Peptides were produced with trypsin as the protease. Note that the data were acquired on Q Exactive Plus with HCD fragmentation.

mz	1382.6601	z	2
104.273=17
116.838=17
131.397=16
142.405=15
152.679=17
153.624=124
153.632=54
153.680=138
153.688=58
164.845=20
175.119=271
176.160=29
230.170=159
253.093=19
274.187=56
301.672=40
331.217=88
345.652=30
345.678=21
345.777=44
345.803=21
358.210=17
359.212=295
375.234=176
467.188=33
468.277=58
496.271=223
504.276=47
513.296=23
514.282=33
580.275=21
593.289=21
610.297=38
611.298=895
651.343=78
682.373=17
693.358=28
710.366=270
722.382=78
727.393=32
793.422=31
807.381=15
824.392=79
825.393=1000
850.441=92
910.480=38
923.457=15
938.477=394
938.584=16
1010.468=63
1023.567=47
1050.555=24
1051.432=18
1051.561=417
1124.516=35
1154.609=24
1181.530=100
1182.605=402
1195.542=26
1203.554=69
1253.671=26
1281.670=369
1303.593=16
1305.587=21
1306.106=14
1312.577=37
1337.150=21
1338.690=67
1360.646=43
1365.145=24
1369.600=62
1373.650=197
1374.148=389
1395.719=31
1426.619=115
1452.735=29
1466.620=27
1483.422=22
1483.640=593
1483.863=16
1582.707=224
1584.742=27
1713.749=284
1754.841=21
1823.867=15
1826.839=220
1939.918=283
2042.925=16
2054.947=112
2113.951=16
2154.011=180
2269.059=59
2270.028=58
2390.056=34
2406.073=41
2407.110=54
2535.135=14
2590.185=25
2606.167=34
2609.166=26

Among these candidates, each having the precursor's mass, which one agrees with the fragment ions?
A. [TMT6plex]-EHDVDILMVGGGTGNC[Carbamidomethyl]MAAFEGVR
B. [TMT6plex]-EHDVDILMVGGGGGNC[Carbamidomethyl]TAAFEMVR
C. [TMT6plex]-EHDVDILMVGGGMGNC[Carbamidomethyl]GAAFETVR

Best fit: C

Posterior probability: 99%
Annotated peaks:
y1	175.119
whole tag	230.170
internal HD	253.093
y2	274.187
a1	331.217
y3-NH3	358.210
b1	359.212
y3	375.234
internal HDVD	467.188
a2	468.277
b2	496.271
y4	504.276
b3-H2O	593.289
b3	611.298
y5	651.343
a4	682.373
b4	710.366
y6	722.382
y7	793.422
b5-H2O	807.381
b5	825.393
y8	850.441
a6	910.480
b6	938.477
y9	1010.468
a7	1023.567
b7	1051.561
y10	1124.516
a8	1154.609
y11	1181.530
b8	1182.605
b21²⁺	1195.542
y23²⁺	1203.554
a9	1253.671
b9	1281.670
y12	1312.577
b10	1338.690
y13	1369.600
p-H2O²⁺	1373.650
p-NH3²⁺	1374.148
b11	1395.719
y14	1426.619
b12	1452.735
y15-NH3	1466.620
y15	1483.640
y16	1582.707
y17	1713.749
b15	1754.841
y18	1826.839
y19	1939.918
b18	2042.925
y20	2054.947
b19	2113.951
y21	2154.011
b21	2390.056
b23	2590.185